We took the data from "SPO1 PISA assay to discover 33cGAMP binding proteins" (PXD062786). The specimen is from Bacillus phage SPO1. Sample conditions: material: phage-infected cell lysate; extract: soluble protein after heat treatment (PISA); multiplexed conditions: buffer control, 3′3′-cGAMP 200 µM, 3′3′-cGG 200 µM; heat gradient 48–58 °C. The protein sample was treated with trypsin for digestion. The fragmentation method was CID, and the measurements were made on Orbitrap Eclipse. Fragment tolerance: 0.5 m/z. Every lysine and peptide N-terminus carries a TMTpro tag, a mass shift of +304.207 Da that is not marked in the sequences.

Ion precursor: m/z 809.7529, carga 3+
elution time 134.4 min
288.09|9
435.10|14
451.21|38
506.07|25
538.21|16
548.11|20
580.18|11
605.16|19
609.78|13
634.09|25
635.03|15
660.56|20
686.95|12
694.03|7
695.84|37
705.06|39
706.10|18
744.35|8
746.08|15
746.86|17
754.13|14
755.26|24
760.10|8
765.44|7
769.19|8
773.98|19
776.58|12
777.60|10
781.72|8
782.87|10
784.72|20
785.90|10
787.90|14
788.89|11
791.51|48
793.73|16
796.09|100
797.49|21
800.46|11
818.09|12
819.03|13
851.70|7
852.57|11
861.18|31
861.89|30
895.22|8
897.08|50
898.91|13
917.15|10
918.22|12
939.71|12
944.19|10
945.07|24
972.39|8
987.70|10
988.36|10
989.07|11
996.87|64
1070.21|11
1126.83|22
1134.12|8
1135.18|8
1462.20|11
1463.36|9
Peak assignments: 288.09 y2+ +IR, 435.10 y3+ +M[+15.9949], 506.07 y4+ +A, 634.09 y5+ +Q, 705.06 y6+ +A, 818.09 y7+ +L, 917.15 y8+ +V, 782.87 y15++, 1135.18 b9+, 755.26 b13++, 861.18 b15++ +VL, 897.08 b16++ +A, 996.87 b18++ +QA, 1070.21 b19++ +M[+15.9949], 1126.83 b20++ +I, 609.78 b10-H2O++, 695.84 b12-H2O++, 796.09 b14-H2O++, 706.10 y6+ iso1
Putative IDs: {"TNDVAGDGTTTATVLAQAM[+15.9949]IR selected as M+1": "30%", "other": "70%"}
Observed mass: 2426.237 Da (M+1 peak)